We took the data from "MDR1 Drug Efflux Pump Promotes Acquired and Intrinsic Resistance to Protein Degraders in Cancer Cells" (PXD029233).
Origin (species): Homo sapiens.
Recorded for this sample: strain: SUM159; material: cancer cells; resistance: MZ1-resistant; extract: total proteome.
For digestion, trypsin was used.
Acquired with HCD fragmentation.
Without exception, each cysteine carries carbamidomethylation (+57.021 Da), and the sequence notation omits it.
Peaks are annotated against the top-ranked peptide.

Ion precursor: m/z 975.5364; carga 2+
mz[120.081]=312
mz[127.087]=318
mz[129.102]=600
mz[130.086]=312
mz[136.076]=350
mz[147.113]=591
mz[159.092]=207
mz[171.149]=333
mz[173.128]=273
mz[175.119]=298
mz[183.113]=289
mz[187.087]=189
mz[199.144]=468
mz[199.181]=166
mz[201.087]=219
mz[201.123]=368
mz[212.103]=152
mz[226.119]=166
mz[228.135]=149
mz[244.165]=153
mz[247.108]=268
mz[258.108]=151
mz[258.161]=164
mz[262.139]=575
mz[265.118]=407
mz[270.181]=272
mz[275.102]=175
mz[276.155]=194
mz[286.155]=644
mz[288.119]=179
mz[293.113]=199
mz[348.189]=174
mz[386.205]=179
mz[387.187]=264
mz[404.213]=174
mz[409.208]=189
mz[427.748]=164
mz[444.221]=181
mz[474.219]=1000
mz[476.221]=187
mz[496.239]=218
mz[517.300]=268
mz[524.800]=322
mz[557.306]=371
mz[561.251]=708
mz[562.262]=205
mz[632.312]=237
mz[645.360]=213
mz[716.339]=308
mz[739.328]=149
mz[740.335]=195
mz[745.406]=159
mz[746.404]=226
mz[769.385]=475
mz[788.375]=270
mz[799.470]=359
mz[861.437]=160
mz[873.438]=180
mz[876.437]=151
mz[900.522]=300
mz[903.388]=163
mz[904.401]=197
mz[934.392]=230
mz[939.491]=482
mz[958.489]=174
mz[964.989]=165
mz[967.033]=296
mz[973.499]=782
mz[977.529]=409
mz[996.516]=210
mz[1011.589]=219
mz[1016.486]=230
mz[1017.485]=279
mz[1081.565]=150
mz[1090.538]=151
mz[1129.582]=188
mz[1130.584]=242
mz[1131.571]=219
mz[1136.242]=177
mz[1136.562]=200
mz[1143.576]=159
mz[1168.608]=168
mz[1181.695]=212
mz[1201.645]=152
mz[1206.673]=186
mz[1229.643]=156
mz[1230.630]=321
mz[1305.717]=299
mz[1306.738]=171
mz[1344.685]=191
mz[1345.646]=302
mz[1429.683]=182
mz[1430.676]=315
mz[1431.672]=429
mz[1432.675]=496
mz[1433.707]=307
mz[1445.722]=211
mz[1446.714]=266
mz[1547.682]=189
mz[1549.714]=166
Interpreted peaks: y1-18 at 129.102, y1-17 at 130.086, y1 at 147.113, y2 at 276.155, y3-18 at 386.205, y3-17 at 387.187, y3 at 404.213, b4 at 444.221, y4 at 517.300, b5 at 557.306, y5 at 645.360, y14-17^2 at 745.406, b7 at 769.385, b9 at 939.491, parent-17^2 at 967.033, b10 at 996.516, y9 at 1011.589, y11 at 1181.695, b13 at 1305.717
Candidate peptides:
1. RSAELPDAVGPIVQLQEK (prob. 99%)
Modified residues: none
Monoisotopic mass: 1949.0582 Da
Precursor error: +0.0 ppm
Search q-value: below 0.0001
Protein match: KH domain-containing RNA-binding protein QKI (QKI, Q96PU8)
Residues: 68-85
Protein's organism: Homo sapiens
Precursor neutral mass: 1949.058 Da